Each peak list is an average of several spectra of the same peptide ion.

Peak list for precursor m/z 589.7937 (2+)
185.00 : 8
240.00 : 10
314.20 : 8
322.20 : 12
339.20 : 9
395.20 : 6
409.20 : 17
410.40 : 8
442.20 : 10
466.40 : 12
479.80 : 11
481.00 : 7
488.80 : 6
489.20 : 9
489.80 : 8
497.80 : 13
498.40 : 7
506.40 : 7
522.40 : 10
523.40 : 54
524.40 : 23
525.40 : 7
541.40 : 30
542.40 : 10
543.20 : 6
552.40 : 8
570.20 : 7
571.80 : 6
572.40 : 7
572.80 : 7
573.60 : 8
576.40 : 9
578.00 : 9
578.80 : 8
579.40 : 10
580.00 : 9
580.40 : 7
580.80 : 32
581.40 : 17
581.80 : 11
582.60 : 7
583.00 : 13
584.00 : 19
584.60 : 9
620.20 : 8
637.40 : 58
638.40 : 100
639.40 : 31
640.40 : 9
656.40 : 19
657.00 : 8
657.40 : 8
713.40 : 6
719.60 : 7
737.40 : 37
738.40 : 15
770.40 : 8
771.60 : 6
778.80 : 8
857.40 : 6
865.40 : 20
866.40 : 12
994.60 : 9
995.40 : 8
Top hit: ALEQVDGGSFR - 0.99
Calculated mass: 1177.5728 Da; Cleavages seen: 8 of 10; Residues the ladder does not order: A1-L2, F10-R11
Assigned peaks:
185.00  b2
314.20  b3
322.20  y2
409.20  y3
442.20  b4
466.40  y4
497.80  y9^2+
506.40  y5-17
523.40  y5
524.40  y5 isotope
541.40  b5
542.40  b5 isotope
580.80  precursor-18^2+
620.20  y6-18
638.40  y6
639.40  y6 isotope
656.40  b6
713.40  b7
737.40  y7
738.40  y7 isotope
770.40  b8
857.40  b9
865.40  y8
866.40  y8 isotope
994.60  y9

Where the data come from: This sample is of Danio rerio origin. Fragmentation type: CID. MS2 resolution: low (0.5 m/z tolerance).